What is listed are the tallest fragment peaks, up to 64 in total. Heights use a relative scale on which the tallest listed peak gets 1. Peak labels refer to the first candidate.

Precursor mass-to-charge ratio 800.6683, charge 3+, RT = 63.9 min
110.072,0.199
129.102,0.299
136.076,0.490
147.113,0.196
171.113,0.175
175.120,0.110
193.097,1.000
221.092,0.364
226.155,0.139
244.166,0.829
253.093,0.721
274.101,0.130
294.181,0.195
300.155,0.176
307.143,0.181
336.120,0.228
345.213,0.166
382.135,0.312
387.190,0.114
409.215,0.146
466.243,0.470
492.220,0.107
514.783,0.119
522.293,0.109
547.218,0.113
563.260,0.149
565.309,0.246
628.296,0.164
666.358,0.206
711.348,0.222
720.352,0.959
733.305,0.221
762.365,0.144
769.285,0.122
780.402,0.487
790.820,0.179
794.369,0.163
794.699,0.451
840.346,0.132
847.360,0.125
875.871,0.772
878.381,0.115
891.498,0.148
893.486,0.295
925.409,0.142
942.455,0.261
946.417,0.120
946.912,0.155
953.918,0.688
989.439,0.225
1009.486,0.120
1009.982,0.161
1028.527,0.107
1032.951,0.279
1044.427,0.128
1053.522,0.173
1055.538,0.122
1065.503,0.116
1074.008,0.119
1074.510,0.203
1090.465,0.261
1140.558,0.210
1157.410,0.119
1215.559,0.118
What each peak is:
147.113 y1
307.143 y2
492.220 y4
563.260 y5
878.381 y7
733.305 y13²⁺
790.820 y14²⁺
847.360 y15²⁺
875.871 y16²⁺
925.409 y17²⁺
953.918 y18²⁺
989.439 y19²⁺
1032.951 y20²⁺
1090.465 y21²⁺
221.092 b2
336.120 b3
129.102 y1-H2O
193.097 a2
274.101 int DSA
136.076 immonium Y
Top hit: GYDSAGVGLDGGN(+0.98)DKDWEANAC(+57.02)K (confidence 85%) / none of these (confidence 15%)
Intensity explained: 38%
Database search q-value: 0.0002

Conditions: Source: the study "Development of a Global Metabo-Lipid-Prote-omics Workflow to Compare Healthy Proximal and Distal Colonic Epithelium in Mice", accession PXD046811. The biological material was derived from Mus musculus. Experimental condition: genotype: wild type; health: healthy. Protein cleavage by trypsin. Spectra from Q Exactive HF-X, fragmentation method HCD.